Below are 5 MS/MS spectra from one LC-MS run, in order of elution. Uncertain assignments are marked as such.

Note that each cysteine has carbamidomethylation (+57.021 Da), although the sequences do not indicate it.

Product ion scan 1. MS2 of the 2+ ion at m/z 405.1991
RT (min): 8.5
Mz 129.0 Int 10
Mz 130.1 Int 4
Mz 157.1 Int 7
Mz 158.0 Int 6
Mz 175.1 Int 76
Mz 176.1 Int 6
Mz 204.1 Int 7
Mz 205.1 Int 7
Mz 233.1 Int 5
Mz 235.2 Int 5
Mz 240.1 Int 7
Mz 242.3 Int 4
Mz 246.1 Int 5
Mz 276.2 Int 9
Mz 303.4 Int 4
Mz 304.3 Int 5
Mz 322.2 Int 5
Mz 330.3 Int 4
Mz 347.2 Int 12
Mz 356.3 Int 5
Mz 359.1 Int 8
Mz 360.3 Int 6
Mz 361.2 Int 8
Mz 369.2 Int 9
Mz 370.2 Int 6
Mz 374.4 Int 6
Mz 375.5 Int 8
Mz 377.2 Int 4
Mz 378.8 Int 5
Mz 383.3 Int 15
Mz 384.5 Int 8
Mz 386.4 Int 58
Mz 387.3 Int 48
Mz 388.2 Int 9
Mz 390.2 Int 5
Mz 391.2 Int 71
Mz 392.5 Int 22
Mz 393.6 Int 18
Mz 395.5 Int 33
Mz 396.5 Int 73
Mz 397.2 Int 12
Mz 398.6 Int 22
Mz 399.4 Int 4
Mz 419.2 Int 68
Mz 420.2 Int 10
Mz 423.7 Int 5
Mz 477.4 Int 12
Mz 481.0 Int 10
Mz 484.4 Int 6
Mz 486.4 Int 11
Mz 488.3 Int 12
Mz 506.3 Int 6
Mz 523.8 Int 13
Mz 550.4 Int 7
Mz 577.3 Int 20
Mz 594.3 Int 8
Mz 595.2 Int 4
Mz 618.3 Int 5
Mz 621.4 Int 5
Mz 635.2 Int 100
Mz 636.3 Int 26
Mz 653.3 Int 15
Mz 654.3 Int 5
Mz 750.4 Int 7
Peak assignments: no ion series assigned
Top candidate: no peptide assigned

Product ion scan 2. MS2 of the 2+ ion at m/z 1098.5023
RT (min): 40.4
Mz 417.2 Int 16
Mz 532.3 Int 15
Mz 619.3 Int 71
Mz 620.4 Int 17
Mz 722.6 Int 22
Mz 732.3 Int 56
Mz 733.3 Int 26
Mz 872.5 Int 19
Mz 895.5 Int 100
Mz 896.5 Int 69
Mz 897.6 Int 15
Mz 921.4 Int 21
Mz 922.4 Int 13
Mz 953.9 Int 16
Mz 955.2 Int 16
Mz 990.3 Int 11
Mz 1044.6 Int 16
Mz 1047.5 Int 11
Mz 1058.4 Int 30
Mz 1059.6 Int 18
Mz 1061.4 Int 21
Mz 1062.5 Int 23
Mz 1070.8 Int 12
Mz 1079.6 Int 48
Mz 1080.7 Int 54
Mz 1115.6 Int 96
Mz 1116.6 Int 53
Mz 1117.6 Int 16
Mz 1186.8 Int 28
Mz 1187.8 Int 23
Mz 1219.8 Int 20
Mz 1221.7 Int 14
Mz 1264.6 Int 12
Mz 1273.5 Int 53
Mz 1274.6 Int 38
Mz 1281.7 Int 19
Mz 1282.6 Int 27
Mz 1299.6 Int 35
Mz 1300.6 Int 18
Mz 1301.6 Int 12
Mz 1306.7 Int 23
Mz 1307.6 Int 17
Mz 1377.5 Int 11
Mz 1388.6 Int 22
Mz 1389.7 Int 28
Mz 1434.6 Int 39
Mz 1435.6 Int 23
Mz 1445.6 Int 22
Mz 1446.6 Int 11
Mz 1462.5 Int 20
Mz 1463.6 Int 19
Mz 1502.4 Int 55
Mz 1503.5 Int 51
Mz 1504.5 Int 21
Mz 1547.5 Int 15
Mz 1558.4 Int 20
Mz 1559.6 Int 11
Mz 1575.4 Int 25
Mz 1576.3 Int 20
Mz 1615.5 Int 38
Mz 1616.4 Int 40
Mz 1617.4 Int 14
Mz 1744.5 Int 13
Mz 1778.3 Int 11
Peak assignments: no ion series assigned
Top candidate: no reliable match

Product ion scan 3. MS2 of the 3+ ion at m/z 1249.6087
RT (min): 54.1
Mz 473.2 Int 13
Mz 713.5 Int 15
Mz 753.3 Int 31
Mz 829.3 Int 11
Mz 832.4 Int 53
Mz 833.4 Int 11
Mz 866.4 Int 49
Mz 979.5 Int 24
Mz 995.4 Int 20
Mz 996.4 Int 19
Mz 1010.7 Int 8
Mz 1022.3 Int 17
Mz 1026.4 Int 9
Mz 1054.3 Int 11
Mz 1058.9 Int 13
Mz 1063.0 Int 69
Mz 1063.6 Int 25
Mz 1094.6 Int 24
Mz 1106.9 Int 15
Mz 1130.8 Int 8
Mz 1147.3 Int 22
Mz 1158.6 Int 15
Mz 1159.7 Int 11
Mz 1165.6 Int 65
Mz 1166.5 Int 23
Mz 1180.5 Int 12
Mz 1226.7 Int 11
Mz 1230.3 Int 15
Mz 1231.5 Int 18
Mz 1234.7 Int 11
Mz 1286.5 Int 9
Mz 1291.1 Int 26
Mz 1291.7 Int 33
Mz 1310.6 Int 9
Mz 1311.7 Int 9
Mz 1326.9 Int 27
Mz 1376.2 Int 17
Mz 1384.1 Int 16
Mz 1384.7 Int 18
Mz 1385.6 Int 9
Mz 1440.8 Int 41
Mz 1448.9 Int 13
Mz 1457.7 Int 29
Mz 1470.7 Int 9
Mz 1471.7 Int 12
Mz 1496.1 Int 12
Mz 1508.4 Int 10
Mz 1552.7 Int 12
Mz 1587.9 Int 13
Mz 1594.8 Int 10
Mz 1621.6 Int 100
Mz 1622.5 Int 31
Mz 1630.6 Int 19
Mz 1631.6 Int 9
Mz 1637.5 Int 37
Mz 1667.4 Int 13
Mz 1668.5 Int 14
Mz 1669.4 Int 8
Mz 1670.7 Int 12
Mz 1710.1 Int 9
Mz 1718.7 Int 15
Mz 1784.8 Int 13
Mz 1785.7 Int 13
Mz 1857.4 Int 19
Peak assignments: no ion series assigned
Top candidate: no peptide assigned

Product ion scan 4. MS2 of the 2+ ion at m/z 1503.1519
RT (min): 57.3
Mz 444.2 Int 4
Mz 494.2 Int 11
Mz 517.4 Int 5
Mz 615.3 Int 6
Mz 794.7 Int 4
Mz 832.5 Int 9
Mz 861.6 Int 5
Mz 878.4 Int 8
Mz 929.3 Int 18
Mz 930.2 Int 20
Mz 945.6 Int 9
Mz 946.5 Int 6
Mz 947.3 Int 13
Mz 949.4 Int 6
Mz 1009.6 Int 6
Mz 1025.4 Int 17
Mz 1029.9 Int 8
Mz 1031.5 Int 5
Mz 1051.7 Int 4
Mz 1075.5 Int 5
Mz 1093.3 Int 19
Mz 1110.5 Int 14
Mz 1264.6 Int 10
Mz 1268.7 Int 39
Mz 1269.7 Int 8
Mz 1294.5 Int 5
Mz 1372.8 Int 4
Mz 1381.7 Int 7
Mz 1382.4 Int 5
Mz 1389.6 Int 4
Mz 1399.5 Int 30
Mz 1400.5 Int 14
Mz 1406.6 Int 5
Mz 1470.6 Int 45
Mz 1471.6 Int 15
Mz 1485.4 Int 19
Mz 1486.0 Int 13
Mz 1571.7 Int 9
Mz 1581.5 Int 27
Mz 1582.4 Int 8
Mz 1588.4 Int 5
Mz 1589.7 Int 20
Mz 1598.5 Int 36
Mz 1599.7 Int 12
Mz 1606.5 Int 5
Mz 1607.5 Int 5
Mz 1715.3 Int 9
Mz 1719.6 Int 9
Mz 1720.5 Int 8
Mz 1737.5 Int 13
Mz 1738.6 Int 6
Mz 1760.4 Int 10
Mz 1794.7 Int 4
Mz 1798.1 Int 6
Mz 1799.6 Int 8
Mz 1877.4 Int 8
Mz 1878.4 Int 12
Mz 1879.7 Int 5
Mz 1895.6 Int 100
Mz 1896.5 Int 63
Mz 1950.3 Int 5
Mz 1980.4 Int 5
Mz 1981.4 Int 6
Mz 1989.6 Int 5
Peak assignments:
- 878.4: y8
- 1025.4: y9 +F
- 1268.7: y11 +GW
- 1399.5: y12 +M
- 1470.6: y13 +A
- 1598.5: y14 +Q
- 1895.6: y17 +PSL
- 1029.9: y18(2+) +Y
- 444.2: b3 +QWE
- 832.5: b6 +ICD
- 947.3: b7 +D
- 1110.5: b8 +Y
- 1294.5: b10 +PS
- 1606.5: b13 +LQA
- 1737.5: b14 +M
- 1794.7: b15 +G
- 1381.7: y12-H2O
- 1581.5: y14-NH3
- 929.3: b7-H2O
- 930.2: b7-NH3
- 1093.3: b8-NH3
- 1389.6: b11-H2O
- 1589.7: b13-NH3
- 1719.6: b14-H2O
- 1269.7: y11+i
- 1400.5: y12+i
- 1471.6: y13+i
- 1582.4: y14-NH3+i
- 1599.7: y14+i
- 1607.5: b13+i
- 1738.6: b14+i
- 1896.5: y17+i
Top candidate: QWEICDDYPSLQAMGWFNNEVGSMK [firm]
Monoisotopic mass: 3004.2830 Da | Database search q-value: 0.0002 | Taxon: Rattus norvegicus

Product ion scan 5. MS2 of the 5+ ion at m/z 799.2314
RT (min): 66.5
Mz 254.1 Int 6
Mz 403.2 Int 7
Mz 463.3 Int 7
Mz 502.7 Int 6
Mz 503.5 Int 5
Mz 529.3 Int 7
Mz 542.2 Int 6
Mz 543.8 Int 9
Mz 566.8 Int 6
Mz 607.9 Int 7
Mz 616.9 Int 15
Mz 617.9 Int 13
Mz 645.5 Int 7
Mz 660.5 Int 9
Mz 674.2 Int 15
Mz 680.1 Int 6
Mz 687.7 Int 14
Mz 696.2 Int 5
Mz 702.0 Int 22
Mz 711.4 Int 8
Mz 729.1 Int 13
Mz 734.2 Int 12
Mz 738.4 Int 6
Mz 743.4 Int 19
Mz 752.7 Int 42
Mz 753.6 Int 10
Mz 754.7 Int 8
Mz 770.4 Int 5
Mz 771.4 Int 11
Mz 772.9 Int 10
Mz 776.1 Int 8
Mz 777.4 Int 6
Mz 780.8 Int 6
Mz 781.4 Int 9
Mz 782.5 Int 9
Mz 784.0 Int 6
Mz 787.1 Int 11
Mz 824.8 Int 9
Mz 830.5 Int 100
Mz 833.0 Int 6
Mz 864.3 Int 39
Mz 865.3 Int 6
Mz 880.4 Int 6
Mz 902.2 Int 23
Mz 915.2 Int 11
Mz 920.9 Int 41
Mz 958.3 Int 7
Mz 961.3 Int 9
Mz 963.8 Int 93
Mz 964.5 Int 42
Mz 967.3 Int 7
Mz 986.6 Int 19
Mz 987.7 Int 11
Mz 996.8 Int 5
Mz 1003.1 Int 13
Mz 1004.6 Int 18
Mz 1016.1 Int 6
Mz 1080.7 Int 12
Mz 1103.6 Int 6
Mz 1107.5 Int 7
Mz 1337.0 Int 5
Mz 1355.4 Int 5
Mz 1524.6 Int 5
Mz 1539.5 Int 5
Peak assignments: no ion series assigned
Top candidate: no reliable match

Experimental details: Taxon: Rattus norvegicus. The study tests whether topical eye drops of DHED, a retina-targeted prodrug of 17β-estradiol, protect visual function and the retinal proteome after optic nerve crush in ovariectomized middle-aged female Brown Norway rats. Retinas from crushed and contralateral eyes of sham-operated rats, crushed eyes of ovariectomized rats given DHED or vehicle, and retinas of young intact females as a reference were analysed by label-free shotgun proteomics. Sample details: strain: Brown Norway; material: retina. The enzyme used for digestion was trypsin. Run on LTQ Orbitrap Velos. Fragment tolerance: 0.5 m/z.